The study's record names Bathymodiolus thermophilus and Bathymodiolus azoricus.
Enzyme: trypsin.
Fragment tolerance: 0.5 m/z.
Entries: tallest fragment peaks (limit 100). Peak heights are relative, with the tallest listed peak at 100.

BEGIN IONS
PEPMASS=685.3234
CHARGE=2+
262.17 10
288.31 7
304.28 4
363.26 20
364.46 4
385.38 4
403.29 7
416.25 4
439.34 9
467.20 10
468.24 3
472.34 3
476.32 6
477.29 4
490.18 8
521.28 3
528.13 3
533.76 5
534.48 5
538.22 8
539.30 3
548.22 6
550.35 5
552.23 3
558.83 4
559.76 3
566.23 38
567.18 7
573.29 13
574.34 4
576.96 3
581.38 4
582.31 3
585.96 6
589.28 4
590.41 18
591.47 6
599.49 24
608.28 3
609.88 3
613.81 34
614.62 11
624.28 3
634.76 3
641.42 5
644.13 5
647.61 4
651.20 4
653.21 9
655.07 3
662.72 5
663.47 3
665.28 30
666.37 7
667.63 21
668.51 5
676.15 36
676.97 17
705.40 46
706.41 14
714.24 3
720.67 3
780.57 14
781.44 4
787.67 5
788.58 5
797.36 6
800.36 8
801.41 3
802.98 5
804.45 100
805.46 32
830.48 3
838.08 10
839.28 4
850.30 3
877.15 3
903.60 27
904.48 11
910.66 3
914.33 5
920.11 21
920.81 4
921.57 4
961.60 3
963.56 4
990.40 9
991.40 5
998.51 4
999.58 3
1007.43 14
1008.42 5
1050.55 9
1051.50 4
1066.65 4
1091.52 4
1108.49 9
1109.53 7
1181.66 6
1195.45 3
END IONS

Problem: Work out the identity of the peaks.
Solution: {"y2": 262.17, "y3": 363.26, "y3 13C": 364.46, "b4": 467.20, "b4 13C": 468.24, "y4": 476.32, "a5": 538.22, "b5-H2O": 548.22, "b5": 566.23, "b5 13C": 567.18, "y5-NH3": 573.29, "y5-NH3 13C": 574.34, "y5": 590.41, "b6": 665.28, "b6 13C": 666.37, "precursor-H2O++": 676.15, "y6": 705.40, "y6 13C": 706.41, "y7": 804.45, "y7 13C": 805.46, "y8": 903.60, "y8 13C": 904.48, "b9-NH3": 990.40, "b9-NH3 13C": 991.40, "b9": 1007.43, "b9 13C": 1008.42, "y9": 1066.65, "b10-NH3": 1091.52, "b10": 1108.49, "b10 13C": 1109.53, "y10": 1181.66}

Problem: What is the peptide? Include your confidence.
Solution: GMDYVVDNITSR
Certainty: firm, 99%